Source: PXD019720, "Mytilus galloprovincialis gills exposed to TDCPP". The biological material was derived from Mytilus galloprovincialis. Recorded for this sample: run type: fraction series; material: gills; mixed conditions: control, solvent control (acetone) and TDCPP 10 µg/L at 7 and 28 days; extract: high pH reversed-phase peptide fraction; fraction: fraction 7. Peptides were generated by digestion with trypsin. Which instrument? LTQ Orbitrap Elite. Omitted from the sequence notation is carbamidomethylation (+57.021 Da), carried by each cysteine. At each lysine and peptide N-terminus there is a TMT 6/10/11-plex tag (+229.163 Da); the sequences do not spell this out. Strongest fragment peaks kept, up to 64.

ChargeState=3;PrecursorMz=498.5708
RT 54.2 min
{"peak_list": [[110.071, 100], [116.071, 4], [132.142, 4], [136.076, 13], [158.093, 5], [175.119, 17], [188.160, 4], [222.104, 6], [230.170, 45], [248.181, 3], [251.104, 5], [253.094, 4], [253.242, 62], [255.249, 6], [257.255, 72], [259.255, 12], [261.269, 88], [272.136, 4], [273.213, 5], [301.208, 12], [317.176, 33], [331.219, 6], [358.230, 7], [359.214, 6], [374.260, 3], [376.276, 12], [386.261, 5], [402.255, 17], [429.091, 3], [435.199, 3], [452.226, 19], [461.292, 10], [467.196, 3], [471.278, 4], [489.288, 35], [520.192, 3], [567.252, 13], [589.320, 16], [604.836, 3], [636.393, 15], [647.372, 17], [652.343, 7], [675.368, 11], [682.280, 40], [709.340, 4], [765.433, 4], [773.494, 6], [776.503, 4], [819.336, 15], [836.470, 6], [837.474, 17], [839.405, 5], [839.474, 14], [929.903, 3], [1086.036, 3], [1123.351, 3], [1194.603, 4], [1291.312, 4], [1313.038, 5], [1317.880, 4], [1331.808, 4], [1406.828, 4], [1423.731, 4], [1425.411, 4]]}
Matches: {"ATSWHDDYNR": "99%"}
Formula: C62[13C]4H93N18[15N]O21; Calculated monoisotopic mass: 1492.6898 Da; Mass error: +0.5 ppm; Share of listed intensity explained: 44%; Bond coverage: 8 of 9; Neutral mass: 1492.691 Da
Peak labels:
110.071 imm(H)
136.076 imm(Y)
158.093 y1-NH3
175.119 y1
230.170 tag ion
272.136 y2-NH3
273.213 a1
301.208 b1
374.260 a2
402.255 b2
435.199 y3-NH3
452.226 y3
461.292 a3
471.278 b3-H2O
489.288 b3
567.252 y4
647.372 a4
675.368 b4
682.280 y5
819.336 y6